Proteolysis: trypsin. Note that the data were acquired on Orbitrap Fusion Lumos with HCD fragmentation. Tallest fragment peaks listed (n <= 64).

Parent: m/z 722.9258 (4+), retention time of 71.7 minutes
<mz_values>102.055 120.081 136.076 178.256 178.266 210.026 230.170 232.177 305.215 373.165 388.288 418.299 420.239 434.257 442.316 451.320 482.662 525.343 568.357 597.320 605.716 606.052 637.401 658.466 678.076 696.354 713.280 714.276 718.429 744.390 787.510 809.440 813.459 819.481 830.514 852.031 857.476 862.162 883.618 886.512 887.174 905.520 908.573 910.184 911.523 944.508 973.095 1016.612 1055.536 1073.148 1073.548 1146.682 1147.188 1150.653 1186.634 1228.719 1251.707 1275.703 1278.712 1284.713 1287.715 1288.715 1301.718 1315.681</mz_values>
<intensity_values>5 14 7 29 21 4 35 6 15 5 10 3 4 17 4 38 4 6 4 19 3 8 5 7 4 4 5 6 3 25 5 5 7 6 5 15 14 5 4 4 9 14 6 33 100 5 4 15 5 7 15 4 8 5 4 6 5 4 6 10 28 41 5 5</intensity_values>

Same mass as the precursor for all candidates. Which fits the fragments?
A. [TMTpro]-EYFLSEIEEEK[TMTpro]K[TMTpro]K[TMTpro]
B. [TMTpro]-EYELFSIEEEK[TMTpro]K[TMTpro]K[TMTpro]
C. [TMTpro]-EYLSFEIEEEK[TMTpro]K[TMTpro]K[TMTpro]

Option A.

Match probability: 99%
Ion assignments: 102.055: imm(E), 120.081: imm(F), 136.076: imm(Y), 305.215: intact tag, 434.257: b1, 442.316: y2²⁺, 451.320: y1, 525.343: y5³⁺, 568.357: y6³⁺, 597.320: b2, 606.052: y7³⁺, 658.466: y3²⁺, 678.076: y9³⁺, 718.429: p-H2O⁴⁺, 744.390: b3, 787.510: y5²⁺, 813.459: b12³⁺, 852.031: y6²⁺, 857.476: b4, 883.618: y2, 908.573: y7²⁺, 944.508: b5, 973.095: y8²⁺, 1016.612: y9²⁺, 1055.536: b6-H2O, 1073.148: y10²⁺, 1073.548: b6, 1146.682: y11²⁺, 1147.188: y11²⁺ isotope, 1186.634: b7, 1315.681: b8